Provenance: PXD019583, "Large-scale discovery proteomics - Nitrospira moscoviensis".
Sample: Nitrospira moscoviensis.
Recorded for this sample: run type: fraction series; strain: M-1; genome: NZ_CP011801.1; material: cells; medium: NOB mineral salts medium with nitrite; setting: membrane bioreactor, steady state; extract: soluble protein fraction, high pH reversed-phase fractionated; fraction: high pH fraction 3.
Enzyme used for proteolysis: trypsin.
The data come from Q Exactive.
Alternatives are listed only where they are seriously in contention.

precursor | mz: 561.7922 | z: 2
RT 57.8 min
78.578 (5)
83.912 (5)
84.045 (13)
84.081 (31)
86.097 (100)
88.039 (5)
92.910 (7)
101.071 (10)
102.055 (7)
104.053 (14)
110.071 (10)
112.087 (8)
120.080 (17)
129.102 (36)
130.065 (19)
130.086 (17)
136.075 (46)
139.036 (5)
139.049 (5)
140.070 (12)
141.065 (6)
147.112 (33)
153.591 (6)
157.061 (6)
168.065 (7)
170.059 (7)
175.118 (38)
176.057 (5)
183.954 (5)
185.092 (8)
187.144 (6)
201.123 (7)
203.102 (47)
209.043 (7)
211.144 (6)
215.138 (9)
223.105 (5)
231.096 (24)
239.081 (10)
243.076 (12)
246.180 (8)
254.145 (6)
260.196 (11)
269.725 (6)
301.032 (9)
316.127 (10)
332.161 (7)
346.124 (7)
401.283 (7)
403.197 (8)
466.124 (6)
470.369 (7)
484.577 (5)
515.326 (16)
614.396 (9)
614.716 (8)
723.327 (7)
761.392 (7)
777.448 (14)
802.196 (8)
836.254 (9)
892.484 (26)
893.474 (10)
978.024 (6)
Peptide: TEDYVNLLR
Conf.: high, 99%
Calculated monoisotopic mass: 1121.5717 Da | Source protein: RND-type permease AcrB (acrB, A0A0K2GAM3) | Location: 634-642 | Species: Nitrospira moscoviensis
Assigned peaks:
| m/z | ion |
|---|---|
| 84.045 | imm(E-H2O) |
| 86.097 | imm(L/I) |
| 88.039 | imm(D) |
| 102.055 | imm(E) |
| 112.087 | imm(R-NH3) |
| 136.075 | imm(Y) |
| 175.118 | y1 |
| 203.102 | a2 |
| 231.096 | b2 |
| 346.124 | b3 |
| 401.283 | y3 |
| 515.326 | y4 |
| 614.396 | y5 |
| 777.448 | y6 |
| 892.484 | y7 |